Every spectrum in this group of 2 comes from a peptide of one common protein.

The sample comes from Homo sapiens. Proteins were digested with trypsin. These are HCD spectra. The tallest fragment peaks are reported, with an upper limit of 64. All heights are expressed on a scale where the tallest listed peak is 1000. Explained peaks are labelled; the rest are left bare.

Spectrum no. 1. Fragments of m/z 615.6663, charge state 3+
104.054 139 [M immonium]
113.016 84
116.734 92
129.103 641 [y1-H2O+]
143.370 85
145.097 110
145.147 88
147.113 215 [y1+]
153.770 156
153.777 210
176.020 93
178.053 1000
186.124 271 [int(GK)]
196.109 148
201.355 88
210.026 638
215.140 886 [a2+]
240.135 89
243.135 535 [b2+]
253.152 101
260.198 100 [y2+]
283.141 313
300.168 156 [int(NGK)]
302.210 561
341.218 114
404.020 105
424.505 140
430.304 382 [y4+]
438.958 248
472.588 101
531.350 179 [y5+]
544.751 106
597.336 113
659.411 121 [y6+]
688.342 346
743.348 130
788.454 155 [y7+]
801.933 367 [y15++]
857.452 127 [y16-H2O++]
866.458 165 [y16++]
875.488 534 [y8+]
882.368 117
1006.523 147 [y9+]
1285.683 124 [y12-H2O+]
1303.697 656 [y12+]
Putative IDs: {"LENGKPLSMSEQTGLLK": 0.99}

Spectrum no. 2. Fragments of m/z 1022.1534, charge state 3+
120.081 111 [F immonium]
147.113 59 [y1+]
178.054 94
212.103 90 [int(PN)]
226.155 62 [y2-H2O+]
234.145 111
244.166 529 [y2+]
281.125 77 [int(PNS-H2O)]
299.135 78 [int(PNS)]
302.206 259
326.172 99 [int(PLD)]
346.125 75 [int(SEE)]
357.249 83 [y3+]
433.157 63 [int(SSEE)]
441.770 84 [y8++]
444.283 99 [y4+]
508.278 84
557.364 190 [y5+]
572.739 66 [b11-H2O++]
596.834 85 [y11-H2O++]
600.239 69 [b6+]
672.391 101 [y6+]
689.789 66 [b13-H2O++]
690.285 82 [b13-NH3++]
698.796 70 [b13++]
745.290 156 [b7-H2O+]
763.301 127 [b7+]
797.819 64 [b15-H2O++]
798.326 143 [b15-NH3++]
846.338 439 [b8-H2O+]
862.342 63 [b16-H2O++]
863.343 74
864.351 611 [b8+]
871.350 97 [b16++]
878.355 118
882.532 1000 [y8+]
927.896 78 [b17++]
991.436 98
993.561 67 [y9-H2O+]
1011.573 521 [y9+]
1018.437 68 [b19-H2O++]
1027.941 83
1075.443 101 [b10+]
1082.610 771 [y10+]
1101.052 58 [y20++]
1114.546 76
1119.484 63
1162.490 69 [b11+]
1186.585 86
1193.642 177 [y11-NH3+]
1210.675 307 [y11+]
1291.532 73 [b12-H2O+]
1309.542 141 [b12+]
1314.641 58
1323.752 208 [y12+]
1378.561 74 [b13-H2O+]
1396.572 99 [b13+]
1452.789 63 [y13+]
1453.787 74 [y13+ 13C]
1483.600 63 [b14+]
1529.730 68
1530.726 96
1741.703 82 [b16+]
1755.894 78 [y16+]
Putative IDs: {"NSHSSSYTPNSFSSEELQAEPLDLSLPK": 0.99}

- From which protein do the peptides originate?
  Zinc finger E-box-binding homeobox 2 (ZEB2, O60315).

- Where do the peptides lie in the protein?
  LENGKPLSMSEQTGLLK (373-389), NSHSSSYTPNSFSSEELQAEPLDLSLPK (795-822).

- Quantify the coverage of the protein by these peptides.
  Coverage 4% (45/1214 residues).